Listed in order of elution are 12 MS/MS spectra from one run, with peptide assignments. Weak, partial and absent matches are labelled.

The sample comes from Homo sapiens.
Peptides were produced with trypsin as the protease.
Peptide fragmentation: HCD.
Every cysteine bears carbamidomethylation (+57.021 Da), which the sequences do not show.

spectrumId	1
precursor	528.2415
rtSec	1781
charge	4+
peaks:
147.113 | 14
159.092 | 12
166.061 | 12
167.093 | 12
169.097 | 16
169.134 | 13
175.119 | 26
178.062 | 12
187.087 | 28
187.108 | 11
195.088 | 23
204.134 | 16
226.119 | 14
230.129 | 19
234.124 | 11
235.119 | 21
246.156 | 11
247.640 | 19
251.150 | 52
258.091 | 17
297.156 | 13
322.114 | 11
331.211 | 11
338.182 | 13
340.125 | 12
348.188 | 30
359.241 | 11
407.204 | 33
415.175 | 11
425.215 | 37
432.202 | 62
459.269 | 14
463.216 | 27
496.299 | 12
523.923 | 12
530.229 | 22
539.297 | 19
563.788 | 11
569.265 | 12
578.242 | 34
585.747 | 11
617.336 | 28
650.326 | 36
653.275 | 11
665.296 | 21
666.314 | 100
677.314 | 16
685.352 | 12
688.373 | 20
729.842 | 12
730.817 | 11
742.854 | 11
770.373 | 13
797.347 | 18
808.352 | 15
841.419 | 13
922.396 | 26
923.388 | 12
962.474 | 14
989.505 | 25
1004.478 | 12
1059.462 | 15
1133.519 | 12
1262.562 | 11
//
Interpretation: LHSSPQMAAQHNMVDDGSGK
Match confidence: near certain
Chemical formula: C85H136N28O31S2
Precursor neutral mass: 2108.937 Da
Peak annotations: y1 147.113, y2-NH3 187.108, y2 204.134, b2 251.150, b3 338.182, y4 348.188, b4-H2O 407.204, b4 425.215, y5 463.216, y10^2+ 530.229, y6 578.242, y11-NH3^2+ 585.747, b6 650.326, y13^2+ 665.296, y7 677.314, y14^2+ 730.817, y8 808.352, y9 922.396, y10 1059.462

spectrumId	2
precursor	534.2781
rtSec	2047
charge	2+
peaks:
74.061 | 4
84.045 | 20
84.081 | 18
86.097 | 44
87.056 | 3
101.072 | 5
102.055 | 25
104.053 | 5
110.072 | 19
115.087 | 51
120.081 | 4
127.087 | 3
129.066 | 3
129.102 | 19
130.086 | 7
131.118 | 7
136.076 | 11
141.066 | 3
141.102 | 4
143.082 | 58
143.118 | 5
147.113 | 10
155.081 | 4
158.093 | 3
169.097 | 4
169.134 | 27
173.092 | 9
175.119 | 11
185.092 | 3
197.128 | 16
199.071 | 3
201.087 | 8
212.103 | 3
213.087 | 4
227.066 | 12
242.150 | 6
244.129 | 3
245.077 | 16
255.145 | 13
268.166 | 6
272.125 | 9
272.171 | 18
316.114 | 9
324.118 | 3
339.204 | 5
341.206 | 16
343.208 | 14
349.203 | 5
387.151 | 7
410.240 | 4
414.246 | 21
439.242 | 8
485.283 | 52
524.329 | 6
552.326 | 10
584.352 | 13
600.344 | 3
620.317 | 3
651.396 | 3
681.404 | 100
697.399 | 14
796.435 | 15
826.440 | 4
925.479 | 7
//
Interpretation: AAEDPVAAAPR
Match confidence: near certain
Chemical formula: C45H74N14O16
Precursor neutral mass: 1066.542 Da
Peak annotations: imm(E-H2O) 84.045, imm(E) 102.055, a2 115.087, internal-AP-CO 141.102, b2 143.082, y1-NH3 158.093, internal-AP 169.097, internal-PV-CO 169.134, internal-AE-CO 173.092, y1 175.119, internal-DP-CO 185.092, internal-PV 197.128, internal-AE 201.087, internal-DP 213.087, internal-ED-H2O 227.066, internal-VAA 242.150, a3 244.129, internal-ED 245.077, y2-NH3 255.145, internal-PVA 268.166, b3 272.125, y2 272.171, internal-AED 316.114, internal-PVAA 339.204, y7^2+ 341.206, y3 343.208, b4 387.151, internal-PVAAA 410.240, y4 414.246, y5 485.283, y6 584.352, y7 681.404, y8 796.435, y9 925.479

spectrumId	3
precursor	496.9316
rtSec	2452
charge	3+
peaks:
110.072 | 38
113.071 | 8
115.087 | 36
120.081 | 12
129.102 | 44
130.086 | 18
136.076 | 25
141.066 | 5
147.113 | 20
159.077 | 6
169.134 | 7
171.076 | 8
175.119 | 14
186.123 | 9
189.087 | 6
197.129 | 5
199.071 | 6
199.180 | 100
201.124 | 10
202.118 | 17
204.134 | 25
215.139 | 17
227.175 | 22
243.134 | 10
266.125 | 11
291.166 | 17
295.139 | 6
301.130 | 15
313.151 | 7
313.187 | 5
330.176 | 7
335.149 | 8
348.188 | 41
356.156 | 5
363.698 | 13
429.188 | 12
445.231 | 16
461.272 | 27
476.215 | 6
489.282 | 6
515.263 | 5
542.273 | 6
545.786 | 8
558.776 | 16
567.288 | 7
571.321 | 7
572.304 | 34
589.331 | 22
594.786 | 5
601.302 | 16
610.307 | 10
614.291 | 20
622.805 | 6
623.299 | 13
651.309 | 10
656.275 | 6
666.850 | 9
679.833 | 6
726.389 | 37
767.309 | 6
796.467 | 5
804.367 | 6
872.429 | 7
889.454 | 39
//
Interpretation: LLESR[+0.9840]YHQIGSGK
Match confidence: near certain
Chemical formula: C65H105N19O21
Precursor neutral mass: 1487.773 Da
Peak annotations: imm(H) 110.072, y1-H2O 129.102, y1-NH3 130.086, imm(Y) 136.076, y1 147.113, y2-H2O 186.123, a2 199.180, y2 204.134, internal-LE-CO 215.139, b2 227.175, internal-LE 243.134, internal-HQ 266.125, y3 291.166, internal-YH 301.130, y4-H2O 330.176, y4 348.188, y7^2+ 363.698, internal-YHQ 429.188, y8^2+ 445.231, y5 461.272, y9-NH3^2+ 515.263, internal-YHQI 542.273, y10-NH3^2+ 558.776, y10^2+ 567.288, y6-H2O 571.321, y6-NH3 572.304, y6 589.331, y11-H2O^2+ 622.805, y11-NH3^2+ 623.299, y12-NH3^2+ 679.833, y7 726.389, y8-NH3 872.429, y8 889.454

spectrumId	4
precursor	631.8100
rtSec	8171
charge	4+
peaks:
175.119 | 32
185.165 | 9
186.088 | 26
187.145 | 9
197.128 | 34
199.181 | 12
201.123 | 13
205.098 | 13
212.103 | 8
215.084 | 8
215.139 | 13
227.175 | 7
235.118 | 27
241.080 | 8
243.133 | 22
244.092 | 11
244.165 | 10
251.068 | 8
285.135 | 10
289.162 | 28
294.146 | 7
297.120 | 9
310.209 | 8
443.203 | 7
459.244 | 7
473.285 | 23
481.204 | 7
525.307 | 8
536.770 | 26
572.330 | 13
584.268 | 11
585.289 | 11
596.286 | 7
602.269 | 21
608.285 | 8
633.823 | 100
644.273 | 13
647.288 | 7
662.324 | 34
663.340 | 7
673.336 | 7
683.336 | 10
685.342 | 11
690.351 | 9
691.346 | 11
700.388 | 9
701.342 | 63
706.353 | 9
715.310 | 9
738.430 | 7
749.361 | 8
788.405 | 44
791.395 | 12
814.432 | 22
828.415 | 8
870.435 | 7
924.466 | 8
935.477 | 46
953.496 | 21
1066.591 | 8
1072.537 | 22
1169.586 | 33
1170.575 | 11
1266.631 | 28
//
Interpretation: KNEETVLEGQEPPHFWEALGGR as its M+1 isotope
Match confidence: toss-up
Other contenders: KNEETVLEGQ[+0.9840]EPPHFWEALGGR (long shot)
A deamidated peptide is hard to tell from a heavier isotope of the unmodified one.
Precursor neutral mass: 2523.211 Da (M+1 peak)
Peak annotations (top candidate): y1 175.119, internal-GQ 186.088, internal-TV 201.123, internal-LE-CO 215.139, internal-PH 235.118, internal-LE 243.133, internal-NE 244.092, internal-HF 285.135, y3 289.162, y5 473.285, y9^2+ 536.770, b5-H2O 584.268, y10^2+ 585.289, b5 602.269, y11^2+ 633.823, b6-H2O 683.336, b6 701.342, y7 788.405, b7 814.432, y8 935.477, y9 1072.537, y10 1169.586, y11 1266.631

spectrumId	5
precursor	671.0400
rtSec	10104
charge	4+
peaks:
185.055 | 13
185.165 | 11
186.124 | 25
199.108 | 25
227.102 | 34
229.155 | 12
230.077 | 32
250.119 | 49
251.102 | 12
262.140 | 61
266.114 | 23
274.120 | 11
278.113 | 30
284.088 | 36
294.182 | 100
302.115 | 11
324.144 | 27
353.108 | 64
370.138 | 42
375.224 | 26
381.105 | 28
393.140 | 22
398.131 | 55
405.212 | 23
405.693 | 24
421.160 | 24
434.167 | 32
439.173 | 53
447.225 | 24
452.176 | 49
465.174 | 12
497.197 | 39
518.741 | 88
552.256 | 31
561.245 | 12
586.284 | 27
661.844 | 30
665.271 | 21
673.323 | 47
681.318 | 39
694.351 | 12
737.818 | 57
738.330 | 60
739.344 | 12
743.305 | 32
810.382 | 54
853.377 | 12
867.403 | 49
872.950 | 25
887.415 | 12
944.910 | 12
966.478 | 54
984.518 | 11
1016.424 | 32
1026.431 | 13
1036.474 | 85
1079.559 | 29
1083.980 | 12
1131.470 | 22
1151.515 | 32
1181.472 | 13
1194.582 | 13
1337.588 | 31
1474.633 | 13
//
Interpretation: EGDNVNYDWIHWDPEHSYEFK as its M+1 isotope
Match confidence: very likely
Chemical formula: C123H158N30O39
Precursor neutral mass: 2680.131 Da (M+1 peak)
Peak annotations: b3-H2O 284.088, y2 294.182, internal-NYD 393.140, b4-H2O 398.131, y3-H2O 405.212, y6^2+ 405.693, internal-HWD 439.173, internal-YDW 465.174, b5-H2O 497.197, y8^2+ 518.741, internal-DWIH 552.256, y4 586.284, y5 673.323, y11^2+ 737.818, internal-PEHSYE 743.305, y6 810.382, y13^2+ 887.415, y14^2+ 944.910, y15^2+ 1026.431, y8 1036.474, y9 1151.515, y10 1337.588, y11 1474.633

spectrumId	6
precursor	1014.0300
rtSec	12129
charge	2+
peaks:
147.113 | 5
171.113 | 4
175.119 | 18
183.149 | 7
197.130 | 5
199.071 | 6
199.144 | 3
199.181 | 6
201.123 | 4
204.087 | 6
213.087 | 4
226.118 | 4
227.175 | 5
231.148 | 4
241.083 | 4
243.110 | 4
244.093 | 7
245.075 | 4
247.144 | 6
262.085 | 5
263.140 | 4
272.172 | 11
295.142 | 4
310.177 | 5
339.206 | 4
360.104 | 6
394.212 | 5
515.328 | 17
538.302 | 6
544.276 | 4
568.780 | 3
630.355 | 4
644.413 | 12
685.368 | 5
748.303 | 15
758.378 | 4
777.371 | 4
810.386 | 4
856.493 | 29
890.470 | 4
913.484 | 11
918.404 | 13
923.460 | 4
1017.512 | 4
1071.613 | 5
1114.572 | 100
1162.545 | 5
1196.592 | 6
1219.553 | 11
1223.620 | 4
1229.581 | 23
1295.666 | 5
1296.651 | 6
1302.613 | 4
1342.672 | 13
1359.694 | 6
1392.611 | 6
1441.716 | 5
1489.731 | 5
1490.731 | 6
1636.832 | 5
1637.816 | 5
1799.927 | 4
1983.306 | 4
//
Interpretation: KYVFFLDPCNLDLINR
Match confidence: near certain
Chemical formula: C94H143N23O25S
Precursor neutral mass: 2026.045 Da
Peak annotations: y1 175.119, internal-LI-CO 199.181, internal-DP 213.087, internal-LI 227.175, internal-VF 247.144, internal-YV 263.140, internal-FF 295.142, internal-VFF 394.212, y4 515.328, b4 538.302, y5 630.355, b5 685.368, y13-NH3^2+ 810.386, b7 913.484, y8 1017.512, y9 1114.572, y10 1229.581, y11 1342.672, y12 1489.731, y12 13C 1490.731, y13 1636.832

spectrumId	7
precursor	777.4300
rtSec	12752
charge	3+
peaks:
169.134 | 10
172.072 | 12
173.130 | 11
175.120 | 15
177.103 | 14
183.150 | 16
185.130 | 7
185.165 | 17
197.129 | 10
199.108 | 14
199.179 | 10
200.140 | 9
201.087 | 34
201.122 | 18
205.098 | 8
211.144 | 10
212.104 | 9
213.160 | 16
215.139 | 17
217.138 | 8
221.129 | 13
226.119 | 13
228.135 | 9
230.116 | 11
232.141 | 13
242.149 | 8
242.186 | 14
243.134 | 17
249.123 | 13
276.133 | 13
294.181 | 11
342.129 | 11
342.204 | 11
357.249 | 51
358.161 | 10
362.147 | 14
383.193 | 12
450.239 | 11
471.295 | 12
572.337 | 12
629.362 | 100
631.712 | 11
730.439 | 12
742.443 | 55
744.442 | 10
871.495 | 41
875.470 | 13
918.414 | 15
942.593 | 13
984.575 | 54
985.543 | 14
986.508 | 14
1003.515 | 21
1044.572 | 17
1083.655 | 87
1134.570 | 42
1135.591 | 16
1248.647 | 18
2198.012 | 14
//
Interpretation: KVTFN[+0.9840]GLNQMIVIELGTNPLK
Match confidence: likely
Other contenders: KVTFNGLN[+0.9840]QMIVIELGTNPLK (long shot)
The peaks do not settle the modification site.
Precursor neutral mass: 2329.268 Da
Peak annotations (top candidate): internal-VT-CO 173.130, internal-IV-CO 185.165, internal-LN-CO 200.140, internal-VT 201.122, b2-NH3 211.144, internal-NP 212.104, internal-IV 213.160, internal-IE-CO 215.139, internal-TF-CO 221.129, internal-LN 228.135, y2-H2O 242.186, internal-IE 243.134, internal-TF 249.123, internal-VIE 342.204, y3 357.249, y4 471.295, y5 572.337, y6 629.362, y7 742.443, y8 871.495, b8 875.470, y9 984.575, b9-NH3 986.508, b9 1003.515, y10 1083.655, b10 1134.570

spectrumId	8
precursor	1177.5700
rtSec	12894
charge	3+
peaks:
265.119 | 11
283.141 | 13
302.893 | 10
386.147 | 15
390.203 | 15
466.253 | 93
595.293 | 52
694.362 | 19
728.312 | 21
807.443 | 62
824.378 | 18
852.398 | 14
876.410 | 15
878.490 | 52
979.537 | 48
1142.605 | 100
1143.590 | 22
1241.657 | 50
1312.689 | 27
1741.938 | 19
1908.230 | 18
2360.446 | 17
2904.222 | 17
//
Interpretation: LDPQCWGVNVQPYSGSPANFAVYTALVEPHGR as its M+1 isotope
Match confidence: likely
Other contenders: LDPQCWGVN[+0.9840]VQPYSGSPANFAVYTALVEPHGR (long shot); LDPQCWGVNVQ[+0.9840]PYSGSPANFAVYTALVEPHGR (long shot); LDPQCWGVNVQPYSGSPAN[+0.9840]FAVYTALVEPHGR (long shot)
Precursor neutral mass: 3529.688 Da (M+1 peak)
Peak annotations (top candidate): internal-YT 265.119, internal-PAN 283.141, internal-PQC 386.147, y4 466.253, y5 595.293, y6 694.362, internal-PQCWGV 728.312, y7 807.443, y8 878.490, y9 979.537, y10 1142.605, y11 1241.657, y12 1312.689

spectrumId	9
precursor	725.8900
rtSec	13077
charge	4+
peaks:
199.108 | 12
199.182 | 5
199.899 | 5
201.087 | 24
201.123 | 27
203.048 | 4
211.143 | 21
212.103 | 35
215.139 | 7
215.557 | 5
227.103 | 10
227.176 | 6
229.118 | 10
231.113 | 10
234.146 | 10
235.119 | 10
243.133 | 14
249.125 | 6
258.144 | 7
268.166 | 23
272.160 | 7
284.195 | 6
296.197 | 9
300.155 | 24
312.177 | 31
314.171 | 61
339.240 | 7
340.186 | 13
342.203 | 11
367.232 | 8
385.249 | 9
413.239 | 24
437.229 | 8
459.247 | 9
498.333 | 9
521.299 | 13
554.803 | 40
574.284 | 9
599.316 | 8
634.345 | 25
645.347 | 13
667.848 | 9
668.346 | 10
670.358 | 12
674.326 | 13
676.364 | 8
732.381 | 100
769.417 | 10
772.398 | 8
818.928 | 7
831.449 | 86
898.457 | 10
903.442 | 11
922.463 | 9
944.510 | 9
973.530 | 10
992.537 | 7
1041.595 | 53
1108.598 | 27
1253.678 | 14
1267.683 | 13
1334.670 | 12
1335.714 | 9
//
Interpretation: LAEVLEAVMPHLDQTPNPLVSSVFHR as its M+1 isotope
Match confidence: likely
Other contenders: LAEVLEAVMPHLDQTPN[+0.9840]PLVSSVFHR (long shot)
A deamidated peptide is hard to tell from a heavier isotope of the unmodified one.
Precursor neutral mass: 2899.531 Da (M+1 peak)
Peak annotations (top candidate): internal-AEV 300.155, y2 312.177, b3 314.171, internal-EVL 342.203, b4 413.239, y3 459.247, y9^2+ 521.299, y5 645.347, y6 732.381, y7 831.449, y9 1041.595, y12-H2O 1335.714

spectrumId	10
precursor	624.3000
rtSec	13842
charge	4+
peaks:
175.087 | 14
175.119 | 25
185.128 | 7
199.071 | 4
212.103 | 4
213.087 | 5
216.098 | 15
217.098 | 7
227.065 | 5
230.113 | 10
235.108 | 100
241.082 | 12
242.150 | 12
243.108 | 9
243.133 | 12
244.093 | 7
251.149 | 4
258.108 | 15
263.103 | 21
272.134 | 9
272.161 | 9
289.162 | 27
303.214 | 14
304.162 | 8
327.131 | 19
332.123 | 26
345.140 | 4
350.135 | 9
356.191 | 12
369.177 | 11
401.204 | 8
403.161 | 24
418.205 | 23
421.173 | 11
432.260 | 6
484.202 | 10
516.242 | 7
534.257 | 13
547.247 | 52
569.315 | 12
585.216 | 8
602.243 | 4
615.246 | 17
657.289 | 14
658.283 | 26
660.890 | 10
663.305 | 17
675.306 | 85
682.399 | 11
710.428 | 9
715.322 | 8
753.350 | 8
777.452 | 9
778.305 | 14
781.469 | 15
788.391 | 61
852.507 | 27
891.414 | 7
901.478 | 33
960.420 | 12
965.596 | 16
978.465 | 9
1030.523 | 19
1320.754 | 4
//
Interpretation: DFSALESQLQDTQELLQEENR as its M+1 isotope
Match confidence: very likely
Chemical formula: C104H165N29O42
Precursor neutral mass: 2493.171 Da (M+1 peak)
Peak annotations: y1 175.119, internal-AL 185.128, internal-TQ-H2O 212.103, internal-SQ 216.098, internal-TQ 230.113, a2 235.108, internal-QL 242.150, internal-LE 243.133, internal-QD 244.093, internal-QE 258.108, b2 263.103, y2-NH3 272.134, internal-SAL 272.161, y2 289.162, internal-ESQ-H2O 327.131, b3-H2O 332.123, internal-ESQ 345.140, b3 350.135, internal-SALE 401.204, b4-H2O 403.161, y3 418.205, b4 421.173, b5-H2O 516.242, b5 534.257, y4 547.247, y5-H2O 657.289, y5-NH3 658.283, b6 663.305, y5 675.306, y6 788.391, y7 901.478, y8 1030.523

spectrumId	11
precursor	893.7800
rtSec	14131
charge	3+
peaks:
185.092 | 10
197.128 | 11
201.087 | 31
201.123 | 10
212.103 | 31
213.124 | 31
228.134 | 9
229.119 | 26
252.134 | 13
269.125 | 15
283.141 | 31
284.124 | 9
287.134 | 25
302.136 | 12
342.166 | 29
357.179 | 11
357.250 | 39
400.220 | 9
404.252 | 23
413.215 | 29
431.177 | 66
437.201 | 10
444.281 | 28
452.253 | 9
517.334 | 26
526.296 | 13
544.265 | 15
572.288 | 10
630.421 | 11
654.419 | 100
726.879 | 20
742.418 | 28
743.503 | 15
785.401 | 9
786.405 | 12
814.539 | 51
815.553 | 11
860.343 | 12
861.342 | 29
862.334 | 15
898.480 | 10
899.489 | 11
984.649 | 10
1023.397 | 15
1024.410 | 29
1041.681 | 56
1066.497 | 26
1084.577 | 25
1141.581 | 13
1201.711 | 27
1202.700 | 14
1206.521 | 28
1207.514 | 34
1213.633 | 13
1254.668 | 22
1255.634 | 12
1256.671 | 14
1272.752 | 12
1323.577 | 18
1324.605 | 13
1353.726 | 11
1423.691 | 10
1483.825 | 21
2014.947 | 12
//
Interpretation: GTQLMN[+0.9840]GTSMSSPNACGGIALILSGLK
Match confidence: likely
Other contenders: GTQLMNGTSMSSPNACGGIALILSGLK as its M+1 isotope (long shot)
A deamidated peptide is hard to tell from a heavier isotope of the unmodified one.
Precursor neutral mass: 2678.318 Da
Peak annotations (top candidate): internal-GGI 228.134, b3-H2O 269.125, internal-PNA 283.141, b3 287.134, b4 400.220, y4 404.252, y5 517.334, y6 630.421, y15^2+ 742.418, y7 743.503, y8 814.539, y10 984.649, y11 1041.681, y12 1201.711, y13 1272.752, y15 1483.825

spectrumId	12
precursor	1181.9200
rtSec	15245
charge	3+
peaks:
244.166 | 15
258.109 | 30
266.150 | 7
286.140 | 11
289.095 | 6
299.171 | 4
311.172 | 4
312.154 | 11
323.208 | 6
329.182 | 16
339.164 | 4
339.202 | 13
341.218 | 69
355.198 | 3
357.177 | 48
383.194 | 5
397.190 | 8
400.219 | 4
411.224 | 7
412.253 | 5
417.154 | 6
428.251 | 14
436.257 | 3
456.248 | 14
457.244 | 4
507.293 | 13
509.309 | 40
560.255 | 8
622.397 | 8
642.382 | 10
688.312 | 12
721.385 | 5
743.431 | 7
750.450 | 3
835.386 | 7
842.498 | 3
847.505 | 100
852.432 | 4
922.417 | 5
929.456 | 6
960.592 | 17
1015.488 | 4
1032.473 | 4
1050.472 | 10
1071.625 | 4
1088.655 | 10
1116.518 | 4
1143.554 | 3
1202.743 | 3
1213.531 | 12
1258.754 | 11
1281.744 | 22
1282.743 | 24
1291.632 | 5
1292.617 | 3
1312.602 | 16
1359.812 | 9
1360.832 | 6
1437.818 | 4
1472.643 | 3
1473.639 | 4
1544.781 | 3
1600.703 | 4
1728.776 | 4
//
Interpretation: AGEVVPPAMYQFSQ[+0.9840]YVCQQTGLQIPQLPAPPK
Match confidence: toss-up
Other contenders: AGEVVPPAMYQFSQYVCQ[+0.9840]QTGLQIPQLPAPPK (long shot); AGEVVPPAMYQFSQYVCQQ[+0.9840]TGLQIPQLPAPPK (long shot); AGEVVPPAMYQ[+0.9840]FSQYVCQQTGLQIPQLPAPPK (long shot)
The peaks do not settle the modification site.
Precursor neutral mass: 3542.738 Da
Peak annotations (top candidate): y2 244.166, b3 258.109, internal-PPA 266.150, internal-GEV 286.140, internal-CQ 289.095, internal-GLQ 299.171, y3-H2O 323.208, a4 329.182, b4-H2O 339.164, internal-QIP 339.202, y3 341.218, b4 357.177, internal-PPAM 397.190, internal-QTGL 400.219, y4 412.253, internal-CQQ 417.154, a5 428.251, internal-PQLP 436.257, b5 456.248, internal-PQLPA 507.293, y5 509.309, internal-PPAMY 560.255, y6 622.397, internal-PPAMYQ 688.312, b8 721.385, y7 750.450, y8 847.505, b9 852.432, y9 960.592, b10 1015.488, y10-NH3 1071.625, y10 1088.655, b11 1143.554, y12 1258.754, y13 1359.812, y27^2+ 1544.781